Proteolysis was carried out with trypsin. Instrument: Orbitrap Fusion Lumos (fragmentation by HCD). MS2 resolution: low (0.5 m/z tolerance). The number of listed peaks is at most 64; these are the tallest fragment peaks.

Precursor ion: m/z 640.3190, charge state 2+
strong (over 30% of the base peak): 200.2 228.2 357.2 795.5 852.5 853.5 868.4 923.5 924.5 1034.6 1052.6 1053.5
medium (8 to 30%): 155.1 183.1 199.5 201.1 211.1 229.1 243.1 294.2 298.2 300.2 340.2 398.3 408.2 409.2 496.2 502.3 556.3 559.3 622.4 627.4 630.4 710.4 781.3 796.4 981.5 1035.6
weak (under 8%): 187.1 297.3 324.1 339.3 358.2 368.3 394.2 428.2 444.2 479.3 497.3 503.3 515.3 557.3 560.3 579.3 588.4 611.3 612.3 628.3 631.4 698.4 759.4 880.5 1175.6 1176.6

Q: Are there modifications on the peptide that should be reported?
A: No, nothing to report.

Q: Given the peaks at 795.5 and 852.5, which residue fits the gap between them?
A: Measured gap 57.0 versus residue mass 57.0: a match to glycine (G).

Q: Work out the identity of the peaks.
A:
294.2 y2
409.2 y3
556.3 y4
627.4 y5
698.4 y6
795.5 y7
398.3 y7^2+
852.5 y8
923.5 y9
1052.6 y10
228.2 b2
357.2 b3
428.2 b4
211.1 b2-17
339.3 b3-18
340.2 b3-17
200.2 a2
358.2 b3 iso1
557.3 y4 iso1
628.3 y5 iso1
796.4 y7 iso1
853.5 y8 iso1
924.5 y9 iso1
1053.5 y10 iso1

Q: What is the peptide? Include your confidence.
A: NLEAGPAAFDFK - almost certain

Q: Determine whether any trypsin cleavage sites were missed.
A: No.